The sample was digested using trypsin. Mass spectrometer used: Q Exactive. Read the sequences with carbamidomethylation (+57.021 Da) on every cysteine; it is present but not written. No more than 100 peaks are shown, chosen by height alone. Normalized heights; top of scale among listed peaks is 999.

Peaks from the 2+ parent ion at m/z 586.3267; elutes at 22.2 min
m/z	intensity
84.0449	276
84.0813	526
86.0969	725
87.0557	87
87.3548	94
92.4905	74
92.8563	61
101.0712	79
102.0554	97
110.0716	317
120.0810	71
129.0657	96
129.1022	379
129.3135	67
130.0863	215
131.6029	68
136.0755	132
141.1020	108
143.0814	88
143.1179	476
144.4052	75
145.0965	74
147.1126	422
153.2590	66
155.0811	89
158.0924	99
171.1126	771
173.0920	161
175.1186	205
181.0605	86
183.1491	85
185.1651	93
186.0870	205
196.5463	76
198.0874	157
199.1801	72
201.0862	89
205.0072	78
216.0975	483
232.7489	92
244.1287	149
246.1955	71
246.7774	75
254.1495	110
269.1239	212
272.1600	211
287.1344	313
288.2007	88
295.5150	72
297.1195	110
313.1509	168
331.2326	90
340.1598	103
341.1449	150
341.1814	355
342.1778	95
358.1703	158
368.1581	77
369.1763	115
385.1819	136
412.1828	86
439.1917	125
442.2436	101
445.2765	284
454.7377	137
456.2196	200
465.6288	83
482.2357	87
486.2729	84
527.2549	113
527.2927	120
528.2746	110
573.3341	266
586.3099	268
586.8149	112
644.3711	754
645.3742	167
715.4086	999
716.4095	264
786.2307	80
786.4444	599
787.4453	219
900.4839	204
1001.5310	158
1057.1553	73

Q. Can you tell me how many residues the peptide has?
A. Peptide length = 12 residues.

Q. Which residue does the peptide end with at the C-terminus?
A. That is lysine (K).

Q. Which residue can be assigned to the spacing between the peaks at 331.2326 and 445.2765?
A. The residue mass of asparagine (N) is 114.0429, which matches the gap of 114.0439.

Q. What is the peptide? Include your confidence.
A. VATNAAAQNAIK
Probability: 99%

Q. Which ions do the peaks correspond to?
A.
mz,ion
84.04,Imm-Q-NH3
84.08,Imm-K-NH3
86.10,Imm-L/I
87.06,Imm-N
101.07,Imm-Q
129.10,y1-H2O
130.09,y1-NH3
143.08,int AA
143.12,a2
145.10,int AT-CO
147.11,y1
155.08,int AT-H2O
158.09,int NA-CO
171.11,b2
173.09,int AT
186.09,int NA
198.09,int TN-H2O
216.10,int TN
254.15,b3-H2O
269.12,int ATN-H2O
272.16,b3
287.13,int ATN
331.23,y3
342.18,int AAAQ
358.17,int ATNA
369.18,b4-NH3
385.18,int AAQN
445.28,y4
528.27,b6
573.33,y5
644.37,y6
645.37,y6 13C
715.41,y7
716.41,y7 13C
786.44,y8
787.45,y8 13C
900.48,y9
1001.53,y10

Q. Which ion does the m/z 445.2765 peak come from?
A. m/z 445.2765 is y4: the last 4 residues (NAIK), charge 1+.

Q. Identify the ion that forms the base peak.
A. m/z 715.4086 = y7; the last 7 residues (AAQNAIK), charge 1+.

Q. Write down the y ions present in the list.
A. y1, y3, y4, y5, y6, y7, y8, y9 and y10.